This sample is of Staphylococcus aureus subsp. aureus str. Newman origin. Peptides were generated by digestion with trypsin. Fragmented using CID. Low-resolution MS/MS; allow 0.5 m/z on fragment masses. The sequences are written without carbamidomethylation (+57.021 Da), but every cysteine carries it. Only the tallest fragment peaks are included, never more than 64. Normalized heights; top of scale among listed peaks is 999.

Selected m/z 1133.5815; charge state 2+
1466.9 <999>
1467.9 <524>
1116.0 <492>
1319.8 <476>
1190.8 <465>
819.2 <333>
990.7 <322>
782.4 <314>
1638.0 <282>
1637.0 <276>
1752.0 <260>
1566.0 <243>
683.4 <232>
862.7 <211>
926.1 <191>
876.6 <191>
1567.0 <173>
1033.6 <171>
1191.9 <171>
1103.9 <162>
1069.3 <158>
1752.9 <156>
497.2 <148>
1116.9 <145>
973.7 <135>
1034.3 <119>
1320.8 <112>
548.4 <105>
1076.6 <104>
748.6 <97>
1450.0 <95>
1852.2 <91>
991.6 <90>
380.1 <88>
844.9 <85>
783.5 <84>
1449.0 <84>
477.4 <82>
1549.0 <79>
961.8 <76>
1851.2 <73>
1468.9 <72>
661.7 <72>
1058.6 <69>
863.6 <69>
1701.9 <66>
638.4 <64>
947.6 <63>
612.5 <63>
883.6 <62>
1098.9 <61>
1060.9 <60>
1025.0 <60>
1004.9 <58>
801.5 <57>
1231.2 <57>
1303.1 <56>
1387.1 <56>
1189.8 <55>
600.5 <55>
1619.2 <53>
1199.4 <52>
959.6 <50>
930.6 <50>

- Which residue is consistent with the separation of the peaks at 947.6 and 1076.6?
  The spacing comes out at 129.0. That corresponds to glutamate (E), residue mass 129.0.

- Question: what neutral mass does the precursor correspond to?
  2265.148 Da, calculated as (m/z − 1.00728) × 2.

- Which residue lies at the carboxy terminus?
  The residue is lysine (K).

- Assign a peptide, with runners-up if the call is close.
    EAGSAVDAVFESIQNSLAK[+8.0142]GEK[+8.0142], 0.99

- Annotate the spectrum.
  y4 (477.4); y5 (548.4); b7-H2O (612.5); y6 (661.7); b8-H2O (683.4); y7 (748.6); b9-H2O (782.4); b9-H2O iso1 (783.5); y15^2+ (819.2); y8 (862.7); y8 iso1 (863.6); y16^2+ (876.6); y17^2+ (926.1); b10-NH3 (930.6); b10 (947.6); y18^2+ (961.8); y9-NH3 (973.7); y9 (990.7); y9 iso1 (991.6); y20^2+ (1033.6); b11-H2O (1058.6); y21^2+ (1069.3); b11 (1076.6); y10 (1103.9); y11 (1190.8); y11 iso1 (1191.9); y12 (1319.8); y12 iso1 (1320.8); y13-H2O (1449.0); y13 (1466.9); y13 iso1 (1467.9); y14-NH3 (1549.0); y14 (1566.0); y14 iso1 (1567.0); y15 (1637.0); y15 iso1 (1638.0); b17-NH3 (1701.9); y16 (1752.0); y16 iso1 (1752.9); y17 (1851.2); y17 iso1 (1852.2)